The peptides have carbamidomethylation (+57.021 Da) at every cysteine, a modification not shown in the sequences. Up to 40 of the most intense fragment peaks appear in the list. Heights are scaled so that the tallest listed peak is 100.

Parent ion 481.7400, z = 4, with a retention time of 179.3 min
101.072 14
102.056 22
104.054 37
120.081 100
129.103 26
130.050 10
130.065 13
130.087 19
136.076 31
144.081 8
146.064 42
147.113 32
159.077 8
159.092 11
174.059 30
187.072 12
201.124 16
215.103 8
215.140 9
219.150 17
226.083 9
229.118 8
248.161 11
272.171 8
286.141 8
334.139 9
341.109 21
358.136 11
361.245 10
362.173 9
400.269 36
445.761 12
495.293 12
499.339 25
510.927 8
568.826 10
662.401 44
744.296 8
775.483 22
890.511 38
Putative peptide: (+42.01)-MQNDAGEFVDLYVPRK
Estimated confidence: 99%
Chemical formula: C85H130N22O27S; Monoisotopic mass: 1922.9196 Da; Mass error: +5.8 ppm; Organism: Homo sapiens; Measured neutral mass: 1922.931 Da; Order not fixed by the main ion series: Q2-E7, P14-R15
Annotation:
147.11 → y1
400.27 → y3
499.34 → y4
662.40 → y5
775.48 → y6
890.51 → y7
445.76 → y7(2+)
495.29 → y8(2+)
568.83 → y9(2+)
174.06 → b1
129.10 → y1-18
130.09 → y1-17
146.06 → a1
159.08 → internal DA-28
187.07 → internal DA
201.12 → internal DL-28
215.10 → internal VD
229.12 → internal DL
334.14 → internal GEF
358.14 → internal QND
362.17 → internal FVD
101.07 → Imm-Q
102.06 → Imm-E
104.05 → Imm-M
120.08 → Imm-F
136.08 → Imm-Y

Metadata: Species sampled: Homo sapiens. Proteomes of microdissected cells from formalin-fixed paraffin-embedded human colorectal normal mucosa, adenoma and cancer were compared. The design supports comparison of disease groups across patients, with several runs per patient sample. Conditions of this sample: material: colorectal tissue, microdissected cells (FFPE); clinical group: normal mucosa. Digestion enzyme: trypsin. Ion dissociation was performed by HCD.